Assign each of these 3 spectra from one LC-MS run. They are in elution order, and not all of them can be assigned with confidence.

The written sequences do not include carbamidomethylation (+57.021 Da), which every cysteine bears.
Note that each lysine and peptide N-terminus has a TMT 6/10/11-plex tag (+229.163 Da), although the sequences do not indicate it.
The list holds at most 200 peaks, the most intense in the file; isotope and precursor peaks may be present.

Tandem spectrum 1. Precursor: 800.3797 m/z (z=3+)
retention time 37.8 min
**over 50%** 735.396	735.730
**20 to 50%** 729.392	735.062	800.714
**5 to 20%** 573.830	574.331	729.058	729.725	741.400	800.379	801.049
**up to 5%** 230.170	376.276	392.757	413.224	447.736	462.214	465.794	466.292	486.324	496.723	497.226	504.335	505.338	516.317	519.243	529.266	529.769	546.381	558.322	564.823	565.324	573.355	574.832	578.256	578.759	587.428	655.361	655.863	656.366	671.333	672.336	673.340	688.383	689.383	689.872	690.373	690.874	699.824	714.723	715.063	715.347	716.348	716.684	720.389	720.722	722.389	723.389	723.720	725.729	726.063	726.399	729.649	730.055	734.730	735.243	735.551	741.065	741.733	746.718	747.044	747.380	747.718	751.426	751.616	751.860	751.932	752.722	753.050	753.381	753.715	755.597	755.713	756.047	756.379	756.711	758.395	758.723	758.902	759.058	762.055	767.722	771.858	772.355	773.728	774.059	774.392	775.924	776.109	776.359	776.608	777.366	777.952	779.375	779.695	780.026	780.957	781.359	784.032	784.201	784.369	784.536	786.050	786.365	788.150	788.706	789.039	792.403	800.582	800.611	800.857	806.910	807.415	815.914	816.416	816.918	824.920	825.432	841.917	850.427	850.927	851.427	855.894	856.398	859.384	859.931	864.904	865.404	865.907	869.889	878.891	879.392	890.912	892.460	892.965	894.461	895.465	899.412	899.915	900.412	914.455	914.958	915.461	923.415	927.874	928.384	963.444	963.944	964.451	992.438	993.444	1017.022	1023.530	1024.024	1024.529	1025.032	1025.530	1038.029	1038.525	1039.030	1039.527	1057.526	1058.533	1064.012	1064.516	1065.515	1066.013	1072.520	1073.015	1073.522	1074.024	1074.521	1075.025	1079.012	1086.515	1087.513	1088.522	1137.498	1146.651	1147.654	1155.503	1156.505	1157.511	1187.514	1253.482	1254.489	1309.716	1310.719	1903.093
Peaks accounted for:
* 800.379 = p 3+
* 573.830 = b6 2+
* 574.331 = b6 2+ iso1
* 816.416 = b10-H3PO4 2+ iso1
* 671.333 = y3
* 815.914 = b10-H3PO4 2+
* 655.361 = b7 2+
* 865.404 = b10 2+ iso1
* 504.335 = y2
* 864.904 = b10 2+
* 573.355 = y3-H3PO4
* 655.863 = b7 2+ iso1
* 758.395 = b9-H3PO4 2+
* 1146.651 = b6
* 1155.503 = y7-H3PO4
* 690.373 = b8-H3PO4 2+ iso1
* 376.276 = y1
* 1156.505 = y7-H3PO4 iso1
* 689.872 = b8-H3PO4 2+
* 578.256 = y7-H3PO4 2+
* 816.918 = b10-H3PO4 2+ iso2
* 1147.654 = b6 iso1
* 564.823 = b6-H2O 2+
* 992.438 = y6-H3PO4
* 963.944 = b12-H3PO4 2+ iso1
* 758.902 = b9-H3PO4 2+ iso1
* 865.907 = b10 2+ iso2
* 496.723 = y6-H3PO4 2+
* 899.915 = b11-H3PO4 2+ iso1
* 574.832 = b6 2+ iso2
* 688.383 = y4-H3PO4
* 672.336 = y3 iso1
* 1309.716 = b7
* 1310.719 = b7 iso1
* 578.759 = y7-H3PO4 2+ iso1
* 899.412 = b11-H3PO4 2+
* 786.365 = y4
* 565.324 = b6-H2O 2+ iso1
* 1253.482 = y7
* 855.894 = b10-H2O 2+
* 964.451 = b12-H3PO4 2+ iso2
* 690.874 = b8-H3PO4 2+ iso2
* 963.444 = b12-H3PO4 2+
* 856.398 = b10-H2O 2+ iso1
* 413.224 = y5-H3PO4 2+
* 1254.489 = y7 iso1
* 505.338 = y2 iso1
* 656.366 = b7 2+ iso2
* 465.794 = b4 2+
* 497.226 = y6-H3PO4 2+ iso1
* 900.412 = b11-H3PO4 2+ iso2
* 993.444 = y6-H3PO4 iso1
* 923.415 = y5
* 587.428 = b1
* 689.383 = y4-H3PO4 iso1
* 462.214 = y5 2+
* 516.317 = b5 2+
* 486.324 = y2-H2O
* 230.170 = intact tag
* 673.340 = y3 iso2
* 392.757 = b3-H2O 2+
* 1157.511 = y7-H3PO4 iso2
* 466.292 = b4 2+ iso1
* 767.722 = p-H3PO4 3+
Candidates: {"KNTQTDYS[Phospho]HDS[Phospho]QK": "99%"}
Bonds covered: 10 of 12

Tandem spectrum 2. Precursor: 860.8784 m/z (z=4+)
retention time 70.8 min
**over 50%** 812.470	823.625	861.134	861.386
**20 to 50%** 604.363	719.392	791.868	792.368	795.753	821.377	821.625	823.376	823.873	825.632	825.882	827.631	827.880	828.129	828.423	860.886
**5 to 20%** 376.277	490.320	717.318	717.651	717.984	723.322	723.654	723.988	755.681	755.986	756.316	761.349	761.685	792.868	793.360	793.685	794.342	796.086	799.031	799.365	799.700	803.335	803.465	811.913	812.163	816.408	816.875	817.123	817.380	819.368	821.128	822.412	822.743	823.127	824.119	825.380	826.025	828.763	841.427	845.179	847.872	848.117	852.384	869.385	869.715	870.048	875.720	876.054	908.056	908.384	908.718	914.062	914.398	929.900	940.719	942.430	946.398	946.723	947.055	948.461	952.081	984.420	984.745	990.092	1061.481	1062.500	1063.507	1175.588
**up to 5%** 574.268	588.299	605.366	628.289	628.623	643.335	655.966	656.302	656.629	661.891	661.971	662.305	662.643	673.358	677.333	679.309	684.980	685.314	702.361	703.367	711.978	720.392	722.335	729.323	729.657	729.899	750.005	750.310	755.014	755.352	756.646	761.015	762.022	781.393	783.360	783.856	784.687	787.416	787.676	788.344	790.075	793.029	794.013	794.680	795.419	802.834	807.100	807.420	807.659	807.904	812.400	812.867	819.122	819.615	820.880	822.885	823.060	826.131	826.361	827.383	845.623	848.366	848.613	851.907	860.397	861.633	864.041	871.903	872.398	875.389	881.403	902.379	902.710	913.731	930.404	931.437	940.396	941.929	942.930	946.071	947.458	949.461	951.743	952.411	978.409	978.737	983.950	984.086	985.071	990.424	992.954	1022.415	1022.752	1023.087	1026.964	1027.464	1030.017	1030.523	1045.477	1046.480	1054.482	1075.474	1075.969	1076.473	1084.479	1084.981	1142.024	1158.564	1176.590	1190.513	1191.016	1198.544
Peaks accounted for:
* 861.386 = p 4+ iso2
* 861.134 = p 4+ iso1
* 860.886 = p 4+
* 792.368 = b10 2+ iso1
* 791.868 = b10 2+
* 604.363 = y3
* 719.392 = y4
* 1062.500 = y7
* 490.320 = y2
* 794.342 = y17 3+
* 948.461 = y6
* 376.277 = y1
* 942.430 = b12 2+ iso1
* 1175.588 = y8
* 756.316 = b15 3+ iso1
* 816.408 = y5-H2O
* 1063.507 = y7 iso1
* 755.986 = b15 3+
* 792.868 = b10 2+ iso2
* 929.900 = y13 2+
* 605.366 = y3 iso1
* 720.392 = y4 iso1
* 1045.477 = y7-NH3
* 794.680 = y17 3+ iso1
* 941.929 = b12 2+
* 1158.564 = y8-NH3
* 942.930 = b12 2+ iso2
* 983.950 = b13-NH3 2+
* 930.404 = y13 2+ iso1
* 756.646 = b15 3+ iso2
* 931.437 = y6-NH3
* 783.360 = b10-NH3 2+
* 628.289 = b12 3+
* 1084.479 = b15-H3PO4 2+
* 661.971 = b13 3+
* 1027.464 = b14-H3PO4 2+ iso1
* 1023.087 = b22 3+ iso2
* 662.305 = b13 3+ iso1
* 1084.981 = b15-H3PO4 2+ iso1
* 861.633 = p 4+ iso3
* 1022.752 = b22 3+ iso1
* 949.461 = y6 iso1
* 783.856 = b10-NH3 2+ iso1
* 628.623 = b12 3+ iso1
* 978.409 = y14-H2O 2+
* 1176.590 = y8 iso1
* 1142.024 = y17-H3PO4 2+
* 677.333 = b8 2+
* 703.367 = b3
* 588.299 = y8 2+
* 702.361 = y4-NH3
* 662.643 = b13 3+ iso2
* 1046.480 = y7-NH3 iso1
* 1022.415 = b22 3+
* 1026.964 = b14-H3PO4 2+
Candidates: {"YYFENNHRNDHYTS[Phospho]DLNNDDNNK": "60%", "YYFENNHRNDHYT[Phospho]SDLNNDDNNK": "35%"}
The peaks do not settle the modification site.

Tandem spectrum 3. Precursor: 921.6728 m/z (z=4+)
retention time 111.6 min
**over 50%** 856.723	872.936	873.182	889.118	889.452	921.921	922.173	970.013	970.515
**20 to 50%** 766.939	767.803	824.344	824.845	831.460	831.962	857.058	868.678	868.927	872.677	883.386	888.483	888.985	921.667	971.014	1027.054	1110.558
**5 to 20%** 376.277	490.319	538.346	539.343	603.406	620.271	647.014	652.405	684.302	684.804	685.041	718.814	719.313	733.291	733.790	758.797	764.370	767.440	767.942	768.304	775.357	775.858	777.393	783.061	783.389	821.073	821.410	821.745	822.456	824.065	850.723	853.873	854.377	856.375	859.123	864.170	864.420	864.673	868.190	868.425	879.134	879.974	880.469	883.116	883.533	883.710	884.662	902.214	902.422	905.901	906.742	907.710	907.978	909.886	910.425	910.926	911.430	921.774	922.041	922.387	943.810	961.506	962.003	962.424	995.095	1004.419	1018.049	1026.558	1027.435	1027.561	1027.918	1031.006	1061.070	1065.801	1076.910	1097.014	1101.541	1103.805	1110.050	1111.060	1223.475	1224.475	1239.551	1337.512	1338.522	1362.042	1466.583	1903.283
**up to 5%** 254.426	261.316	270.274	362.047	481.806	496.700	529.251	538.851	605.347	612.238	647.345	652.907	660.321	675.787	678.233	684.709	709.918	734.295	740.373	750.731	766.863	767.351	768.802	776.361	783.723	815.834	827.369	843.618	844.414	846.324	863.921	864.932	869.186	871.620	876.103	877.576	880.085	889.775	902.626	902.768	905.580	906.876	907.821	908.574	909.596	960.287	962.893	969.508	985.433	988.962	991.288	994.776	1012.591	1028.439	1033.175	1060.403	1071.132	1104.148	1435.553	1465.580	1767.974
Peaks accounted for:
* 970.515 = y12 2+ iso1
* 970.013 = y12 2+
* 888.483 = y11 2+
* 971.014 = y12 2+ iso2
* 888.985 = y11 2+ iso1
* 1110.558 = y14 2+ iso1
* 1027.054 = y13 2+ iso1
* 831.460 = y10 2+
* 766.939 = y9 2+
* 831.962 = y10 2+ iso1
* 961.506 = y12-NH3 2+
* 1223.475 = b7
* 1026.558 = y13 2+
* 767.440 = y9 2+ iso1
* 821.410 = y16 3+ iso1
* 880.469 = y11-NH3 2+ iso1
* 821.073 = y16 3+
* 1337.512 = b8
* 821.745 = y16 3+ iso2
* 538.346 = y5 2+
* 1110.050 = y14 2+
* 376.277 = y1
* 879.974 = y11-NH3 2+
* 1224.475 = b7 iso1
* 962.003 = y12-NH3 2+ iso1
* 783.061 = y15 3+
* 1027.561 = y13 2+ iso2
* 1111.060 = y14 2+ iso2
* 652.405 = y7 2+
* 764.370 = b4
* 1061.070 = y14-H3PO4 2+
* 1338.522 = b8 iso1
* 822.456 = y10-H2O 2+
* 783.389 = y15 3+ iso1
* 1101.541 = y14-NH3 2+
* 767.942 = y9 2+ iso2
* 1239.551 = b8-H3PO4
* 647.014 = y12 3+
* 962.424 = b6-H3PO4
* 685.041 = y13 3+ iso1
* 1018.049 = y13-NH3 2+
* 1466.583 = b9 iso1
* 1060.403 = b6
* 538.851 = y5 2+ iso1
* 1465.580 = b9
* 481.806 = y4 2+
* 740.373 = y14 3+
* 783.723 = y15 3+ iso2
* 684.709 = y13 3+
* 709.918 = y8 2+
* 652.907 = y7 2+ iso1
* 647.345 = y12 3+ iso1
Candidates: {"EFEES[Phospho]EYNQS[Phospho]IYNENDDIIDNKK": "99%"}
Bonds covered: 15 of 22

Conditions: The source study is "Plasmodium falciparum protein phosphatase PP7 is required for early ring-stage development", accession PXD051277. The sample derives from Plasmodium falciparum 3D7. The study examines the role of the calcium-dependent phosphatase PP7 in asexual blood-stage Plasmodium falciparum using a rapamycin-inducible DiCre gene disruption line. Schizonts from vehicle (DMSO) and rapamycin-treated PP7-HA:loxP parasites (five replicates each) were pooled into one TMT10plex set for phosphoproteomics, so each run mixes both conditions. The sample: strain: 3D7 DiCre PP7-HA:loxP; material: schizonts (saponin-lysed parasite pellet); medium: RPMI 1640 with Albumax II in human erythrocytes; extract: SMOAC phosphopeptide enrichment, basic reversed-phase fractionation; tmt channels: vehicle (DMSO) vs rapamycin-induced PP7 disruption, 5 each; fraction: fraction 4. Proteolysis: trypsin. Instrument used: Orbitrap Eclipse. Fragmentation used: CID.